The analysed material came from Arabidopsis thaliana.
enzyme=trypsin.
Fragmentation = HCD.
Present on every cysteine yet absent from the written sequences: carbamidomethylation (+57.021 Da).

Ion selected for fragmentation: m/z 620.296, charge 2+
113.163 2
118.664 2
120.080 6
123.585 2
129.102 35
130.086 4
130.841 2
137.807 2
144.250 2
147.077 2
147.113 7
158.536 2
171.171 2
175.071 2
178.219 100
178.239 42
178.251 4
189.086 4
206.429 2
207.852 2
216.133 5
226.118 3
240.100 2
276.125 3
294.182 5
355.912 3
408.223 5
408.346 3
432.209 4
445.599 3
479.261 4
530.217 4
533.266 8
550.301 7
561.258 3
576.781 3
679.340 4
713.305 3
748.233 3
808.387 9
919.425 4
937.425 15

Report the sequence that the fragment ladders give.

The precursor sits at m/z 620.296 with charge 2+, so the neutral mass is 1238.577 Da.

The y ladder begins at 19.018 (water plus a proton) and is read from the C-terminus:
y1 147.113: +128.095 = K
y2 294.182: +147.069 = F
y3 408.223: +114.041 = N
y4 479.261: +71.038 = A
y5 550.301: +71.040 = A
y6 679.340: +129.039 = E
y7 808.387: +129.047 = E
y8 937.425: +129.038 = E
Last y ion to MH+: 302.16 = a stretch of undetermined residues

b series, reading in from the N-terminus, initial value a proton (1.007):
b2 175.071: +174.064 = perhaps S + S
b4 432.209: +257.138 = a gap, perhaps E + K, or R + T
b5 561.258: +129.049 = E

The complement of y 937.425 lies 128.10 from b 175.071: K

What the steps support is (174.064 Da)KEEEAANFK; they leave the rest open.

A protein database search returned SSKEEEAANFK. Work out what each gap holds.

Gap 174.064 -> SS (174.064)
Its calculated mass is 1238.578 Da, and the precursor gives 1238.577.

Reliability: very high, 99%
Matched peaks: 120.080 (immonium F), 129.102 (y1-H2O+), 130.086 (y1-NH3+), 147.077 (a2+), 147.113 (y1+), 175.071 (b2+), 294.182 (y2+), 408.223 (y3+), 432.209 (b4+), 479.261 (y4+), 533.266 (y9++), 550.301 (y5+), 561.258 (b5+), 576.781 (y10++), 679.340 (y6+), 808.387 (y7+), 919.425 (y8-H2O+), 937.425 (y8+)